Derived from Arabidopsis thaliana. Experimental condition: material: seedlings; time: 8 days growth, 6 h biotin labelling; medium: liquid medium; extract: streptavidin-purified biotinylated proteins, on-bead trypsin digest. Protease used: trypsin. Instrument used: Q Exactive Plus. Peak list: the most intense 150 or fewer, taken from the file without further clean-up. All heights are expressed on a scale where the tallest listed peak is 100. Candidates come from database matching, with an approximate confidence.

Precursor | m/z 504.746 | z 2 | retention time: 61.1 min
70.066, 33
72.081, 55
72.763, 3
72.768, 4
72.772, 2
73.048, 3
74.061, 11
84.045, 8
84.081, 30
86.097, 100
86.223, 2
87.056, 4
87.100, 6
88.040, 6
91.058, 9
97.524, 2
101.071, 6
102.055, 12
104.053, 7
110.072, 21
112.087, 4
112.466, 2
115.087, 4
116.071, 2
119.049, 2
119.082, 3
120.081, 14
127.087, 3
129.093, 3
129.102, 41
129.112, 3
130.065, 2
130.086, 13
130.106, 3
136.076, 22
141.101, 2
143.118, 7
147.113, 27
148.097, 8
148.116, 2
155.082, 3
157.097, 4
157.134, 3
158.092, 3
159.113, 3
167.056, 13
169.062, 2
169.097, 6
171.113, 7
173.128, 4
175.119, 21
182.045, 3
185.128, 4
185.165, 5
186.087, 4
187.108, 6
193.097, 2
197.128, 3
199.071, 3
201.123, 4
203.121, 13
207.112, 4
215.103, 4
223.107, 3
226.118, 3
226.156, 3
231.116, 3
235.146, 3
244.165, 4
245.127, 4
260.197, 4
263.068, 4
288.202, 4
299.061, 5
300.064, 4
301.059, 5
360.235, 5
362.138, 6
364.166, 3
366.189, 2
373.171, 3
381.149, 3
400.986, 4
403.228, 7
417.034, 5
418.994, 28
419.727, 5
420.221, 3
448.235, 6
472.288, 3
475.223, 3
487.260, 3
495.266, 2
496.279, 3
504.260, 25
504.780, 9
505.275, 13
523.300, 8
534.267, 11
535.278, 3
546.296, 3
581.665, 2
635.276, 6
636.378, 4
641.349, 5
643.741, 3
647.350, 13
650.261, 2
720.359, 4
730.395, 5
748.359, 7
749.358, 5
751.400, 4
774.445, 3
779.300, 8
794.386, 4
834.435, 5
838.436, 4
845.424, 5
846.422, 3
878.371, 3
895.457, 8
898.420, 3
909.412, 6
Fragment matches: 175.119 -> y_1+ +R, 403.228 -> y_3+ +VE, 534.267 -> y_4+ +M, 647.350 -> y_5+ +L, 794.386 -> y_6+ +M[Oxidation], 909.412 -> y_7+ +D, 215.103 -> b_2+ +VD, 362.138 -> b_3+ +M[Oxidation], 475.223 -> b_4+ +L, 158.092 -> y_1-NH3+, 187.108 -> a_2+, 72.081 -> immonium V, 84.045 -> immonium E-H2O, 86.097 -> immonium L/I, 88.040 -> immonium D, 102.055 -> immonium E, 104.053 -> immonium M, 112.087 -> immonium R-NH3, 129.112 -> immonium R, 87.100 -> immonium L/I isotope
Top candidate: VDM[Oxidation]LMVER (0.99)
PTMs: oxidation on M3
Chemical formula: C41H73N11O14S2
Monoisotopic mass: 1007.4780 Da
Bond coverage: 6 of 7
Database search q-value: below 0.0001
Measured neutral mass: 1007.477 Da